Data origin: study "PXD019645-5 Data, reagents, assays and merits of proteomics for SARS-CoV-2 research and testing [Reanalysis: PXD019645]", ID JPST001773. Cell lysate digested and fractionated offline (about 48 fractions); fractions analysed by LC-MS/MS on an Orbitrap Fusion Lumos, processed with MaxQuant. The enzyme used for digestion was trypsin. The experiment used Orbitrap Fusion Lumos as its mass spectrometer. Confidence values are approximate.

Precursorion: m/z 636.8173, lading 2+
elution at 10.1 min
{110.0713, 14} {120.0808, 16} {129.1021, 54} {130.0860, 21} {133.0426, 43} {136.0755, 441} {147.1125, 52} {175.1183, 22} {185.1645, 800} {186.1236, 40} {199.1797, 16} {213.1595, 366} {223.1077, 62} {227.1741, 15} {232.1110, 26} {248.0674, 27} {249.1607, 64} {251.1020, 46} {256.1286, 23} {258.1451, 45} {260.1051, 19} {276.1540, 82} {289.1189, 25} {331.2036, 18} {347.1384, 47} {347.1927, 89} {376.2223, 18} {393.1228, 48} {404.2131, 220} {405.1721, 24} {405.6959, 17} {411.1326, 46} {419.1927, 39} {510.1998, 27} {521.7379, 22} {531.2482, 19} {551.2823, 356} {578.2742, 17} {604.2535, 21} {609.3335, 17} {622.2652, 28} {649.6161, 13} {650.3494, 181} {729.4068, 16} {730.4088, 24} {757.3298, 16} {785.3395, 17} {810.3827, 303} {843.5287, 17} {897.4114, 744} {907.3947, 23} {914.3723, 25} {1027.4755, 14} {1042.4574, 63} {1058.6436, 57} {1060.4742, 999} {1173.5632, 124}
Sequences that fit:
1. VLYSC[+57.0215]VFGAEK (99%)
Monoisotopic mass: 1271.6220 Da
Mass error: -1.5 ppm
Bond coverage: 10 of 10
Assignments: Imm-F 120.0808 | y1-H2O 129.1021 | y1-NH3 130.0860 | Imm-C(cam) 133.0426 | Imm-Y 136.0755 | y1 147.1125 | a2 185.1645 | b2 213.1595 | YS-CO internal 223.1077 | C[+57.0215]V-CO internal 232.1110 | SC[+57.0215] internal 248.0674 | YS internal 251.1020 | y2-H2O 258.1451 | C[+57.0215]V internal 260.1051 | y2 276.1540 | SC[+57.0215]V internal 347.1384 | y3 347.1927 | b3 376.2223 | YSC[+57.0215]-H2O internal 393.1228 | y4 404.2131 | y7(2+) 405.6959 | YSC[+57.0215] internal 411.1326 | YSC[+57.0215]V internal 510.1998 | y9-H2O(2+) 521.7379 | y5 551.2823 | y10-H2O(2+) 578.2742 | y6 650.3494 | y7 810.3827 | y8 897.4114 | y9-H2O 1042.4574 | y9 1060.4742 | y10 1173.5632